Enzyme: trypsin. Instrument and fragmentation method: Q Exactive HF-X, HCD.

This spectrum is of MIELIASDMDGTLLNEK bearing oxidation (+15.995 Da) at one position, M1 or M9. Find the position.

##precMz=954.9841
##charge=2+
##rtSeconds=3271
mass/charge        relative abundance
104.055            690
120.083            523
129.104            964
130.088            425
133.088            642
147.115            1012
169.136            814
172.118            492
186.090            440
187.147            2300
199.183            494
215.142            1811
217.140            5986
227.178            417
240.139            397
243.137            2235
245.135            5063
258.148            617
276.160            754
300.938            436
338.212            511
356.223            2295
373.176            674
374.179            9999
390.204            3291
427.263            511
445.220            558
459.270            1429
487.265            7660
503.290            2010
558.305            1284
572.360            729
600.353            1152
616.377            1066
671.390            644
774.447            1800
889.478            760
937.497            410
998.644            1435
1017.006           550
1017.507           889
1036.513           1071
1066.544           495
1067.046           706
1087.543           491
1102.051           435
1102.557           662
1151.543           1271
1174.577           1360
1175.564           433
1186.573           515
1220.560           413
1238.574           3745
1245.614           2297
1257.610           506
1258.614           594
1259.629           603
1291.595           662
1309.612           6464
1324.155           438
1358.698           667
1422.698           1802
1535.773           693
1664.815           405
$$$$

The ions b_3 at 374.179, b_4 at 487.265 and y_12 at 1309.612 fit M9 and not M1. The site is M9: MIELIASDM[+15.9949]DGTLLNEK.

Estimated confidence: very strong, 99%
Fragment ions: 147.115: y_1; 276.160: y_2; 390.204: y_3; 503.290: y_4; 616.377: y_5; 774.447: y_7; 889.478: y_8; 1036.513: y_9; 1151.543: y_10; 1238.574: y_11; 1309.612: y_12; 1422.698: y_13; 1535.773: y_14; 1664.815: y_15; 245.135: b_2; 374.179: b_3; 487.265: b_4; 600.353: b_5; 671.390: b_6; 129.104: y_1-18; 130.088: y_1-17; 258.148: y_2-18; 373.176: y_3-17; 1087.543: y_10-64; 1174.577: y_11-64; 1220.560: y_11-18; 1245.614: y_12-64; 1291.595: y_12-18; 1358.698: y_13-64; 217.140: a_2; 459.270: a_4; 572.360: a_5; 187.147: internal TL-28; 199.183: internal LI-28; 215.142: internal TL; 227.178: internal LI; 243.137: internal IE; 338.212: internal IEL-18; 356.223: internal IEL; 427.263: internal ELIA; 104.055: imm M